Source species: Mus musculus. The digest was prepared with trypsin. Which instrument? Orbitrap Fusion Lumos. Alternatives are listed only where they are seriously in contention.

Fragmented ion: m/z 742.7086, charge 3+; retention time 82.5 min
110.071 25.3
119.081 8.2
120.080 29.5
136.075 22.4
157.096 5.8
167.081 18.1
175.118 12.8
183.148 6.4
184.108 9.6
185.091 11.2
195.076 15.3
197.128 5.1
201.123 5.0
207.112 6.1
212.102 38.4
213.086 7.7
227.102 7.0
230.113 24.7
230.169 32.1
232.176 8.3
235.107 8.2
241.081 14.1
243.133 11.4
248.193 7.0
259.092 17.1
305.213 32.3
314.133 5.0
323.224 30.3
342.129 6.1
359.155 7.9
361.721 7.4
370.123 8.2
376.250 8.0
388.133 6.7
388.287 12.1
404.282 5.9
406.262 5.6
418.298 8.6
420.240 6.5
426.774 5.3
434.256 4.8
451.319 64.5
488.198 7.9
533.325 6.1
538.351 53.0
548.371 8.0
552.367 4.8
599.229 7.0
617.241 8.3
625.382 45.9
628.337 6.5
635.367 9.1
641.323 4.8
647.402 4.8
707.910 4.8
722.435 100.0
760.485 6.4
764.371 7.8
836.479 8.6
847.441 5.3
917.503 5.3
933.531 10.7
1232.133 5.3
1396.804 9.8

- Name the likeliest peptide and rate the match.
  TQEEEISFLESPNPSSK(tmtpro) 99%

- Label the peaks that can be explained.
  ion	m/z
y1 +K(tmtpro)	451.32
y2 +S	538.35
y3 +S	625.38
y4 +P	722.44
y4²⁺	361.72
y5 +N	836.48
y6 +P	933.53
b2 +TQ	230.11
b3 +E	359.16
b4 +E	488.20
b5 +E	617.24
b2-H2O	212.10
b2-NH3	213.09
b3-NH3	342.13
b5-H2O	599.23
int SP-CO	157.10
int SP-H2O	167.08
int SP	185.09
int IS	201.12
int SF-CO	207.11
int SF	235.11
int EE-H2O	241.08
int EI	243.13
int EE	259.09
int ESP	314.13
int EEE-H2O	370.12
int EEE	388.13
immonium F	120.08
tag ion	305.21

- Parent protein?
  Protein sel-1 homolog 1 (Sel1l, Q9Z2G6), residues 82 to 98.

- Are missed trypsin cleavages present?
  No missed cleavages.